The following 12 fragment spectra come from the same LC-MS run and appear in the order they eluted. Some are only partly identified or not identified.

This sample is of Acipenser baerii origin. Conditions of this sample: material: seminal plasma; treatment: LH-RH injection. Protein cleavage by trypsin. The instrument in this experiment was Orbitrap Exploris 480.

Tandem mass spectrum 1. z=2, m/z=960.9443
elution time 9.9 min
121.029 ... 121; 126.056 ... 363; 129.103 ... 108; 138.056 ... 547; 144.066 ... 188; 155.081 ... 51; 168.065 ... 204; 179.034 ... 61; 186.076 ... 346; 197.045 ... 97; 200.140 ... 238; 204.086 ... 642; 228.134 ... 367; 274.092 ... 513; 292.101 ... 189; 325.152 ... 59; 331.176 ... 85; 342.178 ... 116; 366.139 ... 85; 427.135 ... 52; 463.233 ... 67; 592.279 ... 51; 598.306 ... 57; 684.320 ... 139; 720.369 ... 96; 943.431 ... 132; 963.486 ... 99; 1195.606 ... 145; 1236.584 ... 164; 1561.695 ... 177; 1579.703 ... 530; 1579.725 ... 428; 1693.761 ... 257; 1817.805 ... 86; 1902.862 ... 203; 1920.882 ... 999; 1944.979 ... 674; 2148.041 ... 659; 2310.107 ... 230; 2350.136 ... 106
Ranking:
#1 NLNPDMGTDKDKENW[Oxidation]K (75%)
#2 other (25%)
Peak assignments: 129.103 y(1)-H2O, 200.140 a(2), 228.134 b(2), 325.152 b(3)-NH3, 331.176 y(2)-H2O, 342.178 b(3), 463.233 y(3), 592.279 y(4), 684.320 y(11)^2+, 720.369 y(5), 963.486 y(7), 1236.584 y(10), 1561.695 y(13)-H2O, 1579.703 y(13), 1693.761 y(14), 1920.882 precursor

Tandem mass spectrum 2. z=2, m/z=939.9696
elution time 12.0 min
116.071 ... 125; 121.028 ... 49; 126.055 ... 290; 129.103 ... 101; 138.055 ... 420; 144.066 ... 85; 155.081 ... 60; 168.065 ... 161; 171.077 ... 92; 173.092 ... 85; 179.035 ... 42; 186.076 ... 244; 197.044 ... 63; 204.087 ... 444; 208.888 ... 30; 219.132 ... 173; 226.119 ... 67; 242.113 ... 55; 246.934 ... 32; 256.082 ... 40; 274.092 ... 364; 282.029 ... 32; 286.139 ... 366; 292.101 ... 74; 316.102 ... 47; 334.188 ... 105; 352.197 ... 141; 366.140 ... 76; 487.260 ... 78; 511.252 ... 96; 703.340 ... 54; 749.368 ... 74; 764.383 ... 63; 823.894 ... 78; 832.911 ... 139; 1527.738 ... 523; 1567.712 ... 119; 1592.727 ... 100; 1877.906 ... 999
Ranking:
#1 ITHPDGQVSLQSEPSQR (90%)
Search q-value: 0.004 | Protein: Fascin (EOD39_12143, A0A444UM68) | Location: 88-104
Peak assignments: 334.188 b(3)-H2O, 352.197 b(3), 487.260 y(4), 703.340 y(6), 749.368 b(7), 764.383 y(14)^2+, 823.894 y(15)-H2O^2+, 832.911 y(15)^2+, 1527.738 y(14)

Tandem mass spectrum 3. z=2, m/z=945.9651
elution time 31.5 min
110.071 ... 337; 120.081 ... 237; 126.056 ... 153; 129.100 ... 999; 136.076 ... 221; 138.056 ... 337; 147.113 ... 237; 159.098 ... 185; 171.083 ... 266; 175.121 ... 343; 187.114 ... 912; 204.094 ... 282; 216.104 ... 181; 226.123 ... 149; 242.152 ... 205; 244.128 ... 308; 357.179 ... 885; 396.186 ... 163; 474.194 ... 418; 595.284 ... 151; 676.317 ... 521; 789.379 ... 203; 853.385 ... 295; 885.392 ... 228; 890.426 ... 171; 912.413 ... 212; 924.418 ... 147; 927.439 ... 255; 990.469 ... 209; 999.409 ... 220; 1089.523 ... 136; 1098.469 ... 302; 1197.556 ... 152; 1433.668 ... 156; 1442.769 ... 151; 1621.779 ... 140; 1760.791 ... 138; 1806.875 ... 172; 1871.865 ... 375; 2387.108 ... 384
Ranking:
#1 IKSQSQEVSSEVYFMK via the M+1 peak (65%)
#2 IKSQ[Deamidated]SQEVSSEVYFMK (10%)
#3 other (25%)
A deamidated peptide is hard to tell from a heavier isotope of the unmodified one.
Peak assignments, assuming the first: 120.081 imm F, 136.076 imm Y, 147.113 y(1), 990.469 y(8), 1089.523 y(9), 1433.668 y(12)

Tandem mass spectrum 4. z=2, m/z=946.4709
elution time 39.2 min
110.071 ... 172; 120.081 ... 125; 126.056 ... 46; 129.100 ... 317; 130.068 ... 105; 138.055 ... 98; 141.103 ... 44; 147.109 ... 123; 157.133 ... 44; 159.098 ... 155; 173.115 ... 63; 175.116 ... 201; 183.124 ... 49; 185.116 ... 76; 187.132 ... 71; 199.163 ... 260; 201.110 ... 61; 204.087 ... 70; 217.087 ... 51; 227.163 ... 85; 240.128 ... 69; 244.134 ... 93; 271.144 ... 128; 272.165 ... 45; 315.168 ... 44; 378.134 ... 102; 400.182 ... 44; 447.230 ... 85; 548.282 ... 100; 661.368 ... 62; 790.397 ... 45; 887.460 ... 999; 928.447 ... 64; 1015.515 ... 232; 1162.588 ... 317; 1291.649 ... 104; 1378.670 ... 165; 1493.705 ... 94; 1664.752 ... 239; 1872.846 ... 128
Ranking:
#1 IIGNDSEFQPELTGAGSR via the M+1 peak (99%)
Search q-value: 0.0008
Peak assignments: 120.081 imm F, 175.116 y(1), 400.182 int IGND, 447.230 y(5), 548.282 y(6), 661.368 y(7), 790.397 y(8), 887.460 y(9), 1015.515 y(10), 1162.588 y(11), 1291.649 y(12), 1378.670 y(13), 1493.705 y(14), 1664.752 y(16)

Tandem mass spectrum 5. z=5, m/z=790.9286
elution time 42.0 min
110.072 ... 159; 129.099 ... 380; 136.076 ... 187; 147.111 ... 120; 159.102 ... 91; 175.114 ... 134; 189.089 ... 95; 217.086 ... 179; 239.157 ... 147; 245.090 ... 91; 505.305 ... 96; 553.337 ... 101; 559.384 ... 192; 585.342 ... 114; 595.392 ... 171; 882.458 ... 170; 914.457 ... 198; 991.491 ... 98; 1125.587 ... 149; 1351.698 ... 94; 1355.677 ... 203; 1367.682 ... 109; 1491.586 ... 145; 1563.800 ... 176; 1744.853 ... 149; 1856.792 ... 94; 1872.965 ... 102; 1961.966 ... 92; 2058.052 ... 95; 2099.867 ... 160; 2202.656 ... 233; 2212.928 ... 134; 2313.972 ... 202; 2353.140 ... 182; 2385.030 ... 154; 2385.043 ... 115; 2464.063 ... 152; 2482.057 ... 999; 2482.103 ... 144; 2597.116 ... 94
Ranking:
#1 LTNTIDETC[Methylthio]SETDPATINEHIDHC[Trioxidation]C[Methylthio]KESYSERR (35%)
#2 other (65%)
Peak assignments: 110.072 imm H, 136.076 imm Y, 1491.586 y(11), 1856.792 y(14), 2099.867 y(16), 2212.928 y(17), 2313.972 y(18), 2385.030 y(19), 2464.063 y(20)-H2O, 2482.057 y(20), 2597.116 b(23)

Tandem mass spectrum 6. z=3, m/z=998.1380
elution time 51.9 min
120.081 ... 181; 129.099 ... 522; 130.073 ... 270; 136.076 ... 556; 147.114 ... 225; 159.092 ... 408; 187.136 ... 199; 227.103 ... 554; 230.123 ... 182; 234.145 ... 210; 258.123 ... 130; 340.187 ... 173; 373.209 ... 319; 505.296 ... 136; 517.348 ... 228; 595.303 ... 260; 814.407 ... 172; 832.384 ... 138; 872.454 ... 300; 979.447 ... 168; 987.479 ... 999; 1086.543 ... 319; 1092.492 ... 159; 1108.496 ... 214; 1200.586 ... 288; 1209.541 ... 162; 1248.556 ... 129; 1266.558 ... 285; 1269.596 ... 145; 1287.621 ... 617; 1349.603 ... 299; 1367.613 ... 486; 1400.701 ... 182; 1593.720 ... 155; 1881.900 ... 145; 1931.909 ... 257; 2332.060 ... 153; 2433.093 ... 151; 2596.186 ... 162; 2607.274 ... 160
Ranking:
#1 SAIGEGM[Oxidation]TRKDHSDISNQLYAC[Methylthio]YAIGK via the M+2 peak (15%)
#2 NLPYGRLEDILSRDSSALNC[Methylthio]HTNDDK (5%)
#3 other (80%)
The fragments do not clearly separate these candidates.
Peak assignments, assuming the first: 136.076 imm Y, 147.114 y(1)

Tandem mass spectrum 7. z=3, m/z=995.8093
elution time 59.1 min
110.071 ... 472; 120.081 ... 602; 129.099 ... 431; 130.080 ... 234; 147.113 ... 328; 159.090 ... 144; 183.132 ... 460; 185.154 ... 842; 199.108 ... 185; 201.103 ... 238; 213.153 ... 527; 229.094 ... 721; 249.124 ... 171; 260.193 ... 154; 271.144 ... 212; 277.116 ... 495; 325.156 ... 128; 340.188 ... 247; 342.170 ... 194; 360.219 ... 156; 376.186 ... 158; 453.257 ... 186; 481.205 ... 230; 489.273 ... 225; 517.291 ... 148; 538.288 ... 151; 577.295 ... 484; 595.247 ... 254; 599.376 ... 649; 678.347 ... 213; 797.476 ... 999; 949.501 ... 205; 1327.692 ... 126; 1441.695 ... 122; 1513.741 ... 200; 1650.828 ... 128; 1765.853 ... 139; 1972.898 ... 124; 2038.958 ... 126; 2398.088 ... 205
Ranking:
#1 VIFEVTEEGSEN[Deamidated]HADSQDSIPTPLELK (80%)
#2 other (20%)
Peak assignments: 110.071 imm H, 120.081 imm F, 147.113 y(1), 260.193 y(2), 340.188 int PLE, 376.186 int FEV, 489.273 b(4), 538.288 int PTPLE, 599.376 y(5), 797.476 y(7), 1650.828 y(15), 1765.853 y(16), 2038.958 y(19), 2398.088 y(22)

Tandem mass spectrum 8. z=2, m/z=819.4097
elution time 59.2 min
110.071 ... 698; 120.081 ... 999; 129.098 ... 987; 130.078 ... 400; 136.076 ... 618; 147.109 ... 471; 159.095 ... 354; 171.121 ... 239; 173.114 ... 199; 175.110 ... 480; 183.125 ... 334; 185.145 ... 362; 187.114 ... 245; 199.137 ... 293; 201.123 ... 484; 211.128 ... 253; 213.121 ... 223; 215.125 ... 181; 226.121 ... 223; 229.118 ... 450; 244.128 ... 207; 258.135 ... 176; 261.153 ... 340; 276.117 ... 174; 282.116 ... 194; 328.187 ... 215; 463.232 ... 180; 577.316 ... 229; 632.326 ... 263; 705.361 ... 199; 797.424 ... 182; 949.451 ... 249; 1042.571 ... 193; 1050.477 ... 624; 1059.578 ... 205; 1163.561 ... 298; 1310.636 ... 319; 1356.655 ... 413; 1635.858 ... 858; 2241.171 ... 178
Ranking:
#1 EVVFLTDCVGAEVEK (90%)
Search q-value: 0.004
Peak assignments: 120.081 imm F, 201.123 a(2), 229.118 b(2), 328.187 b(3), 632.326 y(6), 705.361 y(13)^2+, 1050.477 y(10), 1163.561 y(11), 1310.636 y(12)

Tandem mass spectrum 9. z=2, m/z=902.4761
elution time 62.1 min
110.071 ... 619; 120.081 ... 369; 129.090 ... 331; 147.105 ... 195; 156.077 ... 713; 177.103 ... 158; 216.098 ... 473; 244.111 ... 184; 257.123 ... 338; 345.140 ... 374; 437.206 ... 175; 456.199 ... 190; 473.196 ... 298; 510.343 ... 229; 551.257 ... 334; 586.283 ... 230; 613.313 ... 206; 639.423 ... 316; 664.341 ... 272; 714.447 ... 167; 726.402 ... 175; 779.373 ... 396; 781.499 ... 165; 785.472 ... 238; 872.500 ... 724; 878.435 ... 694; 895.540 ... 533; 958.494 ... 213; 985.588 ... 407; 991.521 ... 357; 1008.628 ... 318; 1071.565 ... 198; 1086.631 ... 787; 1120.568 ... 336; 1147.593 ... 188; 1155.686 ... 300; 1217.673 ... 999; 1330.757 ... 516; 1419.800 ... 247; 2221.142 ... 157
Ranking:
#1 FSTEHRTELLTEALR via the M+1 peak (25%)
#2 other (75%)
Peak assignments: 110.071 imm H, 120.081 imm F

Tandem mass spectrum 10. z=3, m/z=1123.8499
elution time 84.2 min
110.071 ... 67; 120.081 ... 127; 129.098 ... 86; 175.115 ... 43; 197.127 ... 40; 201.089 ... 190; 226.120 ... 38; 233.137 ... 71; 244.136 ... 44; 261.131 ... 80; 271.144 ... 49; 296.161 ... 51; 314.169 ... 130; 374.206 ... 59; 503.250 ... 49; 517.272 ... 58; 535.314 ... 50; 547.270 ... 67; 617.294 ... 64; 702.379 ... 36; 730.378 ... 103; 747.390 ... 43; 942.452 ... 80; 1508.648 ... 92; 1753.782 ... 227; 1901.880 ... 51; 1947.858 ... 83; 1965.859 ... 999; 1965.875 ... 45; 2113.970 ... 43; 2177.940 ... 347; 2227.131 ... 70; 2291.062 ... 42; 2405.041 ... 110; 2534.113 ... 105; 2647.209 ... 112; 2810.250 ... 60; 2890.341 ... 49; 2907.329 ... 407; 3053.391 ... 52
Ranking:
#1 DTIFPYLEN[Deamidated]IPDPNINWTPC[Methylthio]TEPDRFGR via the M+2 peak (15%)
#2 DTIFPYLENIPDPNIN[Deamidated]WTPC[Methylthio]TEPDRFGR via the M+2 peak (10%)
#3 DTIFPYLENIPDPN[Deamidated]INWTPC[Methylthio]TEPDRFGR via the M+2 peak (10%)
#4 DTIFPYLENIPDPNINWTPC[Methylthio]TEPDRFGR via the M+3 peak (10%)
#5 other (55%)
A deamidated peptide is hard to tell from a heavier isotope of the unmodified one.
Peak assignments, assuming the first: 120.081 imm F, 374.206 y(6)^2+, 535.314 y(4), 747.390 y(6)

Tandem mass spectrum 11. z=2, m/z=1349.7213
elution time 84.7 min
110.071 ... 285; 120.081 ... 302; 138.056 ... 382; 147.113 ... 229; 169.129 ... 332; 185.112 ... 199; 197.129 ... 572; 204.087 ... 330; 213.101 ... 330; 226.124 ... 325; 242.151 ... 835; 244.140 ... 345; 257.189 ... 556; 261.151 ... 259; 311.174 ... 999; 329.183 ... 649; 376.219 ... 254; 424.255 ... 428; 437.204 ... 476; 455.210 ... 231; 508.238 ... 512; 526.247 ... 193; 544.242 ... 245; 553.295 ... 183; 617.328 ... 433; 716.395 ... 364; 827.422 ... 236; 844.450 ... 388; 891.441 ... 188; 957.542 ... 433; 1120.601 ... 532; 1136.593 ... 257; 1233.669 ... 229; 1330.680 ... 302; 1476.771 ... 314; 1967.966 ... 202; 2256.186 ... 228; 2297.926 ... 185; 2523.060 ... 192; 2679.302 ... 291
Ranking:
#1 LQSIPVINENLENLYLQVNEINK via the M+1 peak (85%)
#2 LQSIPVIN[Deamidated]ENLENLYLQVNEINK (5%)
#3 LQSIPVINEN[Deamidated]LENLYLQVNEINK (5%)
A deamidated peptide is hard to tell from a heavier isotope of the unmodified one.
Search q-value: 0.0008 | Protein: Lumican (EOD39_10952, A0A444TWM7) | Location: 657-679
Peak assignments, assuming the first: 147.113 y(1), 197.129 int PV, 242.151 b(2), 261.151 y(2), 311.174 b(3)-H2O, 329.183 b(3), 424.255 b(4)-H2O, 553.295 int PVINE, 617.328 y(5), 716.395 y(6), 827.422 y(7)-NH3, 844.450 y(7), 957.542 y(8), 1120.601 y(9), 1233.669 y(10), 1476.771 y(12), 2256.186 y(19)

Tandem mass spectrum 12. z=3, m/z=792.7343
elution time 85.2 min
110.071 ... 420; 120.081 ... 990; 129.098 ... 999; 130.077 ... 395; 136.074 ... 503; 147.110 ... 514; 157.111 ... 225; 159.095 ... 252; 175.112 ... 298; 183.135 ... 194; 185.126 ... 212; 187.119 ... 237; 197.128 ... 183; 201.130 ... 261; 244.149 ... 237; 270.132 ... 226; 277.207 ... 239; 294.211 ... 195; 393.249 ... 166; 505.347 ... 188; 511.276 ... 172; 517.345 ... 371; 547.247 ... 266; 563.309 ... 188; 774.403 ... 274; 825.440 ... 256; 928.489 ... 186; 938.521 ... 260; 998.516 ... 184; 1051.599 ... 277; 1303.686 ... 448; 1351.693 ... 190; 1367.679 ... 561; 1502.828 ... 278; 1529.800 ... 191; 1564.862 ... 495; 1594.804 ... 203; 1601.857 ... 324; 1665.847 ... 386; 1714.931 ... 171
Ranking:
#1 RPWNVATLLYETFADESFSK via the M+2 peak (35%)
#2 other (65%)
Peak assignments: 120.081 imm F, 136.074 imm Y, 147.110 y(1), 825.440 b(7), 938.521 b(8), 1051.599 b(9)